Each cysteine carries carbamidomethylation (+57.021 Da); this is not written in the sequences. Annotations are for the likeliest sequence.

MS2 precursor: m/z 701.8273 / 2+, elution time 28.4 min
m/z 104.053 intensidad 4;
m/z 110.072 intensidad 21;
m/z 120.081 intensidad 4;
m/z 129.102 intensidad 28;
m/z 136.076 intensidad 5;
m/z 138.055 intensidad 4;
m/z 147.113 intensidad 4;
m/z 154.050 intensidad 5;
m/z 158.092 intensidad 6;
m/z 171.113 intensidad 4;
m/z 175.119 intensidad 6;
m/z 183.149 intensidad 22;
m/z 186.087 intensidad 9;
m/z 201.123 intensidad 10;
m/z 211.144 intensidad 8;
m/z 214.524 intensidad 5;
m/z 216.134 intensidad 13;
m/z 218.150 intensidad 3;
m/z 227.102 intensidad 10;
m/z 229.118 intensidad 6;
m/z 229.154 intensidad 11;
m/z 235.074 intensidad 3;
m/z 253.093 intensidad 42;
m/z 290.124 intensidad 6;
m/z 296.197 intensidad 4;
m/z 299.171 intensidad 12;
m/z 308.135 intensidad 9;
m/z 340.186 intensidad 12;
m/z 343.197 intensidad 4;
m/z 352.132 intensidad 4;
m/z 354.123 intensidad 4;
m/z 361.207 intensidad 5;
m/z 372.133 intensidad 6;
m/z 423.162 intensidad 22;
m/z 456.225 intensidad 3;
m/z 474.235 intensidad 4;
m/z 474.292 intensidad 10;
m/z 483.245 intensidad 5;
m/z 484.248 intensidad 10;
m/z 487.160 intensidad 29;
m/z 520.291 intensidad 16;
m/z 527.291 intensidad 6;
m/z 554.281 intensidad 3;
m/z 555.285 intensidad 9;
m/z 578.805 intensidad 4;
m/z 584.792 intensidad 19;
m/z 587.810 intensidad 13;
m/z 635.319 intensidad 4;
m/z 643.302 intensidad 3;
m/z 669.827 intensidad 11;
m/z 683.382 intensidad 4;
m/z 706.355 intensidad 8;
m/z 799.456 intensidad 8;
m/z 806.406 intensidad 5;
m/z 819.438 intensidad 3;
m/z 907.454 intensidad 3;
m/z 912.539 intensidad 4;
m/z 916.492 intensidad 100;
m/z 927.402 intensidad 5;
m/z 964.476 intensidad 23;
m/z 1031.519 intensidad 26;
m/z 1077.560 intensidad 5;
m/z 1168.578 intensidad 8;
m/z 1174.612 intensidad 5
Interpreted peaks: 104.053 [imm M], 110.072 [imm H], 158.092 [y1-NH3], 175.119 [y1], 235.074 [b2], 308.135 [b3-CH4SO], 354.123 [b3-H2O], 372.133 [b3], 423.162 [b4-CH4SO], 487.160 [b4], 520.291 [y4], 584.792 [y10++], 635.319 [y5], 669.827 [parent-CH4SO++], 706.355 [y6], 819.438 [y7], 916.492 [y8], 1031.519 [y9], 1168.578 [y10]
Shortlist:
#1 SM(ox)HDPIADMLTR	confident
Elemental formula: C57H95N17O20S2; Error: +1.4 ppm; Explained intensity: 45%; Bond coverage: 8 of 11; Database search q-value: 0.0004; Taxon: Legionella pneumophila; Residues whose order the peaks leave open: S1-M2, M9-T11

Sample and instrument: Derived from Legionella pneumophila. Digest: trypsin. Tandem mass spectra were obtained on Q Exactive by means of HCD fragmentation.